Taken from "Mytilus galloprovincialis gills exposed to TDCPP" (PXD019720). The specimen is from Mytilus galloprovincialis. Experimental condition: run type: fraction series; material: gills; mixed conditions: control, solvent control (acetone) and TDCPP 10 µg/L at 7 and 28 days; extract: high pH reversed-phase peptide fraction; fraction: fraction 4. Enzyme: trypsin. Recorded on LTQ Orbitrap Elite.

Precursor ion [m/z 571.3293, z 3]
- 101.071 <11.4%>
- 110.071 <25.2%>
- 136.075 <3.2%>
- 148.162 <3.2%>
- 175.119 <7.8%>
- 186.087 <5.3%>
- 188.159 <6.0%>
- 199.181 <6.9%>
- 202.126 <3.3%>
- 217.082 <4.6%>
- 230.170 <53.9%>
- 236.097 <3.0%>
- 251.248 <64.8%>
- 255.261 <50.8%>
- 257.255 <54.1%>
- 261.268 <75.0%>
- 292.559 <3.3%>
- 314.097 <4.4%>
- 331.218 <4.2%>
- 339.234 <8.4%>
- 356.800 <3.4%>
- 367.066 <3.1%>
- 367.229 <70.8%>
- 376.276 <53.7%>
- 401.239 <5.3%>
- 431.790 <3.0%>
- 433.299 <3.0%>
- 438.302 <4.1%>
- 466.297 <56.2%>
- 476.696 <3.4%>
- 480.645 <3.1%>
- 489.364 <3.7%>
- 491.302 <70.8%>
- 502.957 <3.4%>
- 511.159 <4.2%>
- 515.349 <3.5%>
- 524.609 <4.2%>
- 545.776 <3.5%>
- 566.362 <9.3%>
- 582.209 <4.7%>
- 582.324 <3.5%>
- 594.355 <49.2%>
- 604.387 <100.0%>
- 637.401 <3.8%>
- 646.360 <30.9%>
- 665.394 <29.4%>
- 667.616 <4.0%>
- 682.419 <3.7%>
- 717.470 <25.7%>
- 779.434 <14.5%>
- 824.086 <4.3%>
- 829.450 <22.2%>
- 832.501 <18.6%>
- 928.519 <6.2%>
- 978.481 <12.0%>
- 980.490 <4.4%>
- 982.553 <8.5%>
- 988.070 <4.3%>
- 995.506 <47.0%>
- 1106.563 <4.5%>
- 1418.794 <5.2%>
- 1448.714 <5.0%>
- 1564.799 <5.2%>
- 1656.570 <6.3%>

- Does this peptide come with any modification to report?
  Yes. Modification entry: a TMT 6/10/11-plex tag on the N-terminus and a TMT 6/10/11-plex tag on K11.

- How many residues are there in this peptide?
  Length: 11 residues.

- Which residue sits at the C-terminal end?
  Lysine (K).

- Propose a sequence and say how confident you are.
  [+229.1629]-HVQANTDILDK[+229.1629]
Est. probability: 99%
Other contenders: -

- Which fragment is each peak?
  y1 +K[+229.1629] 376.276 | y2 +D 491.302 | y3 +L 604.387 | y4 +I 717.470 | y5 +D 832.501 | b1 +[+229.1629]-H 367.229 | b2 +V 466.297 | b3 +Q 594.355 | b4 +A 665.394 | b5 +N 779.434 | b7 +TD 995.506 | b7-NH3 978.481 | a1 339.234 | a2 438.302 | a3 566.362 | a4 637.401 | int. AN 186.087 | int. TD 217.082 | Q immonium 101.071 | H immonium 110.071 | tag ion 230.170